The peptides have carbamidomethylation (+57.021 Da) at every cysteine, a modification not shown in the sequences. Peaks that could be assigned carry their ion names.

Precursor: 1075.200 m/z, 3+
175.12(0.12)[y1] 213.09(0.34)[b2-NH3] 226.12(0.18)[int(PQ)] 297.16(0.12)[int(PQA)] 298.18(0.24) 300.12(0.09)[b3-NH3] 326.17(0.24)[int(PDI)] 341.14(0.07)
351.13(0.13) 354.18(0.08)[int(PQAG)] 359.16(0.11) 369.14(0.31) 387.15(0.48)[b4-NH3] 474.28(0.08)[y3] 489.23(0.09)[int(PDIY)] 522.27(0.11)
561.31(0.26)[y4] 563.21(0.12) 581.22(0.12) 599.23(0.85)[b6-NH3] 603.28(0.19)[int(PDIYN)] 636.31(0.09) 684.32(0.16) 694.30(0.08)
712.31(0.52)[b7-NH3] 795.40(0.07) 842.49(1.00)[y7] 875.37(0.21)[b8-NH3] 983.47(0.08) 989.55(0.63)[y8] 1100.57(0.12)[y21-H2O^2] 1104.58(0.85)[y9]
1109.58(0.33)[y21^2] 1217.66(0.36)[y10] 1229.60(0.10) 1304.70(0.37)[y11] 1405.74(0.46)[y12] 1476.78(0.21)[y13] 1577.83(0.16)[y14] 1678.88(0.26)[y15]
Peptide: QTSSPDIYNPQAGSVTTATSLDFPALSWLR - 0.90
Modified residues: none
Formula: C143H219N37O48
Calculated monoisotopic mass: 3222.5833 Da
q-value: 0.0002
Protein: Glycinin G1 (GY1, P04776)
Location: 327-356
Species: Glycine max
Precursor neutral mass: 3222.578 Da
Residues whose order the peaks leave open: Q1-N9, P10-V15, P24-L26, W28-L29

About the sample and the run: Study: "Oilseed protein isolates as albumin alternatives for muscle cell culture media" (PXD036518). Experimental condition: organism: Glycine max; material: soybean protein isolate; extract: alkaline extraction, acid precipitation, soluble at pH 7.2, ultrafiltration 3 kDa. Protein digestion was performed with trypsin. Setup: Orbitrap Exploris 480, HCD.